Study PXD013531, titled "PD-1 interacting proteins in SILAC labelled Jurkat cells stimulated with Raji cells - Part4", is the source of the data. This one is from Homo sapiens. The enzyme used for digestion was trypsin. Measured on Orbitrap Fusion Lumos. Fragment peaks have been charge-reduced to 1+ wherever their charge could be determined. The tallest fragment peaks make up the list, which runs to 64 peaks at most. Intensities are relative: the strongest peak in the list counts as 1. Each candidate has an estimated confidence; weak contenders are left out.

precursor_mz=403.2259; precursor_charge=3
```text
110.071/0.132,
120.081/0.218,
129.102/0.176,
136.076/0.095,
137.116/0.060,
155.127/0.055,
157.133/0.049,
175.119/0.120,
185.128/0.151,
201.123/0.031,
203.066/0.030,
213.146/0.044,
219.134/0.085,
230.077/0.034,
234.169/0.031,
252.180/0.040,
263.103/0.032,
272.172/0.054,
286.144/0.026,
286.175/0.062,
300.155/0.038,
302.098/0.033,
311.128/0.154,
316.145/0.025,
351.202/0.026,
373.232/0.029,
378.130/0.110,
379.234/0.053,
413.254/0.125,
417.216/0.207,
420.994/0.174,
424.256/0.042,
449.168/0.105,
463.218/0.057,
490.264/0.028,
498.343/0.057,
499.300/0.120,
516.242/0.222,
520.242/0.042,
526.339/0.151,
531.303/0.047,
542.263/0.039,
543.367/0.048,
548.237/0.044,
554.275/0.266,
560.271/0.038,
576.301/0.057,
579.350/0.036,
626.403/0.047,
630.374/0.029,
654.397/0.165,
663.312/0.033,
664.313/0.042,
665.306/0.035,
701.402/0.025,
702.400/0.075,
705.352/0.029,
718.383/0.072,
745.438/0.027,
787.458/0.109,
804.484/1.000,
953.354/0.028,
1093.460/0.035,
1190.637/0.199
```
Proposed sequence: R[Label:13C(6)15N(4)]VFLQHMTR[Label:13C(6)15N(4)], very high
Modified residues: a heavy SILAC label on R1 and a heavy SILAC label on R9
Formula: C40[13C]12H86N10[15N]8O12S
Share of listed intensity explained: 28%
Bonds covered: 6 of 8
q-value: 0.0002
Order not fixed by the main ion series: R1-F3
Annotation: y1 (185.128), y2 (286.175), y3 (417.216), y4 (554.275), b3 (413.254), b4 (526.339), b5 (654.397), y5-NH3 (665.306), a4 (498.343), a5 (626.403), immonium H (110.071), immonium F (120.081)